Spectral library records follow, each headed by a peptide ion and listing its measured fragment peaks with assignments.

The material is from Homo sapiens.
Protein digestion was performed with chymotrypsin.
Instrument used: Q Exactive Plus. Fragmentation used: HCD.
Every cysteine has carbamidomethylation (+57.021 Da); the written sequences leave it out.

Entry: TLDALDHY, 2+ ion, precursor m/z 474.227
101.071 9
102.055 2
110.072 14 H immonium
120.081 6
129.066 1
129.102 5
132.102 2
136.076 2 Y immonium
142.123 2
143.082 2
143.118 5
156.076 2
159.076 2 internal DA-CO
166.086 1
169.133 2
171.112 1
173.092 3
182.081 1 y1
185.129 1 internal AL
187.071 2 internal DA
187.144 100 a2
189.087 2
191.085 1
197.129 1 b2-H2O
201.123 2 internal LD-CO
210.025 2
215.139 14 b2
217.082 3
225.098 2 internal DH-CO
229.117 2 internal LD
236.067 1
253.093 6 internal DH
254.150 1
272.160 2
286.175 1
300.153 1 internal LDA
301.129 2 y2-H2O
302.208 1
319.140 21 y2
330.166 4 b3
343.197 1
366.177 2 internal LDH
409.220 2
416.154 2 y3-H2O
430.284 2
434.167 9 y3
437.214 2 internal ALDH
507.221 1
524.246 8
529.240 1 y4-H2O
547.248 4 y4
552.241 10
570.252 2
600.278 1 y5-H2O
617.387 2
618.289 8 y5
665.319 1
690.312 1
715.304 6 y6-H2O
716.298 3
730.463 2
733.314 31 y6
846.397 3 y7
Estimated confidence: 0.99

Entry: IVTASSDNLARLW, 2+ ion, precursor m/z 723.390
101.071 3
102.055 3
117.950 4
120.081 11
129.102 9
136.075 3
137.071 5
145.097 17 internal TA-CO
159.091 6 W immonium
166.086 4
173.092 18 internal TA
173.128 4 internal VT-CO
183.112 4 internal VT-H2O
185.164 100 a2
186.123 4
188.070 11
191.117 3
201.123 10 internal VT
205.097 13 y1
210.025 4
213.159 60 b2
219.113 4
228.133 4 internal NL
229.154 4
242.113 3 internal TAS-H2O
253.129 3
254.151 4
260.123 5 internal TAS
270.180 4
296.196 14 b3-H2O
314.207 19 b3
318.180 10 y2
339.237 3
355.196 3
367.233 10 b4-H2O
385.246 3 b4
458.728 3
474.282 15 y3
545.318 24 y4
555.795 3 b11-H2O^2
608.310 6 y11-H2O^2
657.842 3 y12-H2O^2
658.414 7
705.384 8
714.381 4 parent-H2O^2
744.359 5
772.444 26 y6
857.441 4
887.470 17 y7
916.446 8
974.503 35 y8
1001.537 3
1025.518 3
1029.527 7
1043.519 4 y9-H2O
1044.502 3 y9-NH3
1061.535 65 y9
1128.603 8 b11
1132.572 34 y10
1189.606 4
1215.615 6 y11-H2O
1233.620 95 y11
1241.687 3 b12
1332.689 7 y12
Estimated confidence: 0.99

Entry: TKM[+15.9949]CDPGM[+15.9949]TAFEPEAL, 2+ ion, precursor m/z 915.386
102.055 5 E immonium
110.072 3
120.081 9 F immonium
129.102 14
132.101 9 y1
136.076 3
199.107 20 internal EP-CO
201.086 5 internal EA
203.139 9 y2
209.091 6 internal EP-H2O
210.025 7
219.113 3 internal AF
227.102 68 internal EP
230.149 6 b2
244.129 3
277.118 5 internal FE
298.139 48 internal PEA
302.117 4 internal PGM[+15.9949]
314.171 4 y3-H2O
316.150 4
332.179 5 y3
338.134 12
409.172 6
411.225 9 y4-H2O
423.100 6 internal M[+15.9949]CD
429.233 100 y4
474.199 3 internal PGM[+15.9949]TA
527.704 4 b9^2
537.214 3 b4
554.217 5 b10-H2O^2
558.278 5 y5
563.223 7 b10^2
574.246 3
588.241 6 b5-CH4SO
621.264 3 internal PGM[+15.9949]TAF
636.754 3 b11^2
652.242 30 b5
701.274 7 b12^2
732.297 4
750.311 14
849.839 3 b15^2
884.002 3
889.351 4 b8-CH4SO
906.414 3
953.338 5 b8
976.409 3
990.403 3 b9-CH4SO
1054.393 4 b9
1061.428 5
1107.433 3 b10-H2O
1108.413 3 b10-NH3
1125.435 9 b10
1178.522 5 y11
1190.472 3
1208.510 9 b11-CH4SO
1209.487 4
1272.495 10 b11
1273.535 9
1319.549 5
1320.523 3
1337.549 26 b12-CH4SO
1383.524 5 b12-H2O
1384.509 3 b12-NH3
1401.549 31 b12
Estimated confidence: 0.98

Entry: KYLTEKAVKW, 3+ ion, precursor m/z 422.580
101.071 5
102.055 7 E immonium
110.071 6
120.081 17
129.102 100
131.081 8
132.102 16
136.076 21 Y immonium
143.118 2
150.058 4
157.097 2
159.076 7
159.092 23 W immonium
159.111 4
165.055 3
166.086 5
182.081 5
188.070 28
197.129 4
201.124 3
205.097 10 y1
210.025 8
211.009 3
215.139 5
228.170 4
240.134 14
242.149 3
242.187 3
243.133 7
247.144 7
249.160 11
258.144 3
275.138 4 b2-NH3
277.121 3
277.154 3
278.675 3
310.175 9
333.192 11 y2
405.208 3
416.904 16 parent-NH3^3
431.244 3 y7^2
432.260 3 y3
439.216 4
453.208 2
471.257 4
487.787 6 y8^2
503.298 6 y4
529.296 4
531.815 3
540.331 3
569.320 7 y9^2
584.343 5
586.287 11
599.314 3
631.392 3 y5
657.388 3
679.351 3
685.352 4
706.375 3
712.400 3
713.394 5
730.410 3
805.449 3
861.480 6 y7
Estimated confidence: 0.99

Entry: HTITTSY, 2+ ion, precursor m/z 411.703
102.055 2
104.053 4
110.072 36 H immonium
119.049 7
120.081 3
123.044 6
129.102 12
136.076 79 Y immonium
147.044 5
156.077 3
165.054 58
166.097 3
167.081 2
171.077 3 internal TS-H2O
182.081 100 y1
187.145 3 internal TI-CO
188.071 4
189.087 3 internal TS
195.088 5
205.097 2
211.119 3 a2
215.139 3 internal TI
217.118 2
218.121 2 b4-H2O^2
221.103 5 b2-H2O
223.107 10
239.114 45 b2
251.103 7 y2-H2O
259.640 11
269.113 28 y2
276.149 3
289.159 2
290.161 9
303.155 3
306.192 3
308.132 3
308.172 6
312.161 4 b6-H2O^2
316.177 6
334.139 6
334.186 4 b3-H2O
352.197 14 b3
353.171 4
380.686 2
384.687 3
393.693 4
417.223 5
423.197 2
435.234 15 b4-H2O
453.245 8 b4
492.263 3
500.260 6
518.272 22
525.250 2
536.283 21 b5-H2O
554.296 4 b5
561.275 2
579.288 4
587.292 7
605.303 15
623.314 11 b6-H2O
641.324 4 b6
705.341 8
723.348 3
Estimated confidence: 0.99